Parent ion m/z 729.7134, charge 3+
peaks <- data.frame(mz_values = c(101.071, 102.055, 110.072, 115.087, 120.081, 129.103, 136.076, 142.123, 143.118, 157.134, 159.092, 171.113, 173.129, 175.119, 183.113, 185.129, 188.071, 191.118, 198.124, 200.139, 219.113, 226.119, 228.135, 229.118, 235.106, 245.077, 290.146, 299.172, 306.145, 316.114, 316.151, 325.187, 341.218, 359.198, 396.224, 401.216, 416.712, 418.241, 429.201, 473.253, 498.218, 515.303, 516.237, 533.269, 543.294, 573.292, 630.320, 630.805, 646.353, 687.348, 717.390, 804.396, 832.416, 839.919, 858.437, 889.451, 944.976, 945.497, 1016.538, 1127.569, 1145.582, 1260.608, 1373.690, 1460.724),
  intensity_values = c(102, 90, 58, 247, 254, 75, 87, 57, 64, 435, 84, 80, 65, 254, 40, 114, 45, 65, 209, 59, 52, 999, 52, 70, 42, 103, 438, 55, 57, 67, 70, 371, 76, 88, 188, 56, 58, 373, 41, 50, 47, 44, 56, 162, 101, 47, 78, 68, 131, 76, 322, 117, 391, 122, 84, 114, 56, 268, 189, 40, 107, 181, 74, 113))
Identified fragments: 175.119 [y1 +R]; 290.146 [y2 +D]; 418.241 [y3 +K]; 533.269 [y4 +D]; 646.353 [y5 +L]; 717.390 [y6 +A]; 359.198 [y6^2+]; 832.416 [y7 +D]; 416.712 [y7^2+]; 945.497 [y8 +L]; 473.253 [y8^2+]; 1016.538 [y9 +A]; 1145.582 [y10 +E]; 573.292 [y10^2+]; 1260.608 [y11 +D]; 630.805 [y11^2+]; 1373.690 [y12 +L]; 687.348 [y12^2+]; 1460.724 [y13 +S]; 804.396 [y14^2+ +F]; 839.919 [y15^2+ +A]; 889.451 [y16^2+ +V]; 185.129 [b2 +AI]; 401.216 [y3-17]; 516.237 [y4-17]; 1127.569 [y10-18]; 944.976 [y17-17^2+]; 157.134 [a2]; 143.118 [internal VA-28]; 171.113 [internal VA]; 191.118 [internal AF-28]; 198.124 [internal PQ-28]; 200.139 [internal QV-28]; 219.113 [internal AF]; 226.119 [internal PQ]; 228.135 [internal QV]; 229.118 [internal LD]; 235.106 [internal FS]; 245.077 [internal DE]; 299.172 [internal QVA]; 306.145 [internal AFS]; 316.114 [internal DEA]; 316.151 [internal SLD]; 325.187 [internal PQV]; 396.224 [internal PQVA]; 429.201 [internal LDEA]; 543.294 [internal PQVAF]; 101.071 [Q immonium]; 102.055 [E immonium]; 120.081 [F immonium]
Rank 1: AIPQVAFSLDEALDALDKDR
Confidence in the match: 0.99
Modifications: none | Calculated mass: 2186.1219 Da | Intensity explained: 88% | Backbone bonds with an ion: 17 of 19 | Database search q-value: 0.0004 | Source protein: Glutamine synthetase (glnA, A0A291ILR8) | Precursor neutral mass: 2186.118 Da | Order not shown by the fragments: A1-I2, P3-Q4

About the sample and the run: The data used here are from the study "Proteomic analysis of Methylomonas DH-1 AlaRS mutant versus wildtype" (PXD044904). Source organism: Methylomonas sp. Cell lysate proteins (100 µg) in TEAB reduced with DTT, alkylated with IAA, trypsin-digested, desalted on Oasis HLB; nanoLC on PepMap C18 50 cm, 130 min gradient; Q Exactive Plus positive mode, data-dependent top 12. The sample: strain: DH-1; material: cells; medium: nitrate mineral salts medium with 20% methane. For digestion, trypsin was used. Instrument and fragmentation method: Q Exactive Plus, HCD.